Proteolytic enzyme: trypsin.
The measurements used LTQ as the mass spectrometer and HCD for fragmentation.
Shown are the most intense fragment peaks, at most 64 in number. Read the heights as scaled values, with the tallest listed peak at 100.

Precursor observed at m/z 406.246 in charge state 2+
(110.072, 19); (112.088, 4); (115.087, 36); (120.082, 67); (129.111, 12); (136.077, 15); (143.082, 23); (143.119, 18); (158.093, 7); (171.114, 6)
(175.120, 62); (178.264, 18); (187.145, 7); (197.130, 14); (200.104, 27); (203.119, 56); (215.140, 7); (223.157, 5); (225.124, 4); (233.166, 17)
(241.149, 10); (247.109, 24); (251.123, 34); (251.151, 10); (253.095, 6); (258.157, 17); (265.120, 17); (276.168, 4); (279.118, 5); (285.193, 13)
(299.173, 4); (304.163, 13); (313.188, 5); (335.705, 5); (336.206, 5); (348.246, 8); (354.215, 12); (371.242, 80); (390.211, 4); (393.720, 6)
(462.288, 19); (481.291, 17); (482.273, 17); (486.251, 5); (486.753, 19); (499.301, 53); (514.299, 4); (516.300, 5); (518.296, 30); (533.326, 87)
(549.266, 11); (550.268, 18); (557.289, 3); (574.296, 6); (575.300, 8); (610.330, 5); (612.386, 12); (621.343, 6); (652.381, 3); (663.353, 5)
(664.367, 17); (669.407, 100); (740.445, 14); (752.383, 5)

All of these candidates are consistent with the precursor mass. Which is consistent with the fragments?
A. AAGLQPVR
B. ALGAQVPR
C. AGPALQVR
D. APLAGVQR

Chosen: A (AAGLQPVR). b and y ions with a match: 9 for A, 5 for B, 2 for C and 2 for D.

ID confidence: almost certain, 99%
Annotated peaks: 669.407 [y6] | 371.242 [y3] | 175.120 [y1] | 499.301 [y4] | 115.087 [a2] | 200.104 [b3] | 143.082 [b2] | 482.273 [y4-NH3] | 481.291 [y4-H2O] | 740.445 [y7] | 285.193 [a4] | 612.386 [y5] | 354.215 [y3-NH3] | 158.093 [y1-NH3] | 313.188 [b4] | 299.173 [GLQ internal] | 112.088 [immonium R-NH3] | 652.381 [y6-NH3]